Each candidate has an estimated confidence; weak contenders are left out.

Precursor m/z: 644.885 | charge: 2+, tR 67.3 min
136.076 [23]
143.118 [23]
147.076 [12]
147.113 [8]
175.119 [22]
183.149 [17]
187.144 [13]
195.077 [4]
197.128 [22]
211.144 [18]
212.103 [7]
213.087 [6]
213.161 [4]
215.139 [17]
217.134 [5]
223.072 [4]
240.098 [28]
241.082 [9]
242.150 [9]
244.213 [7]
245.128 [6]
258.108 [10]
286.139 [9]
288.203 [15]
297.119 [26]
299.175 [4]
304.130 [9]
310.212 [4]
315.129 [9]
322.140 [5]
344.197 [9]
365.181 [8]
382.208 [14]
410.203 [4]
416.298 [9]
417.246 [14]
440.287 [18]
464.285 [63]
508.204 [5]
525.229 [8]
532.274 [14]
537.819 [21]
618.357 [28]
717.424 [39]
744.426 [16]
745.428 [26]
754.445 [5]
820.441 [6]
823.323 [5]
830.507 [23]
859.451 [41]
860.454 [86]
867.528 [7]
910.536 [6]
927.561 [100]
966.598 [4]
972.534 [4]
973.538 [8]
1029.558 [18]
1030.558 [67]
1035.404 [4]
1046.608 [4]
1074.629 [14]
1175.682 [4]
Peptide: LTFPLVSDIKR [very high, 99%]
PTMs: none
Formula: C60H101N15O16
Monoisotopic mass: 1287.7551 Da
Intensity explained: 37%
Cleavages seen: 8 of 10
Ions assigned: y1 = 175.119, a2 = 187.144, b2-H2O = 197.128, b2 = 215.139, internal PLV = 310.212, b3-H2O = 344.197, y3 = 416.298, y8++ = 464.285, y9++ = 537.819, y5 = 618.357, y6 = 717.424, y7 = 830.507, y8-NH3 = 910.536, y8 = 927.561, y9 = 1074.629, y10 = 1175.682
Probably mixed in: EQGIDVIDELR, charge 2, m/z 643.83; its peaks: b2 = 258.108, y2 = 288.203, b3 = 315.129, y3 = 417.246, y4 = 532.274, y6 = 744.426, y7 = 859.451, y8 = 972.534, y9 = 1029.558

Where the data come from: Source species: Entamoeba histolytica HM-1:IMSS. DSP crosslinking, anti-HA agarose immunoprecipitation, HA-peptide elution; SP3 cleanup, reduction/alkylation, on-bead trypsin digestion; nanoLC C18 reverse-phase, Orbitrap Fusion Lumos DDA with HCD; Mascot/Scaffold search. Conditions of this sample: strain: HM-1:IMSS; material: trophozoites; genotype: HA-EhRacM overexpression; treatment: DSP crosslinking; medium: BIS medium; extract: anti-HA co-immunoprecipitation eluate. Enzymatic digestion was performed using trypsin. The instrument was Orbitrap Fusion Lumos.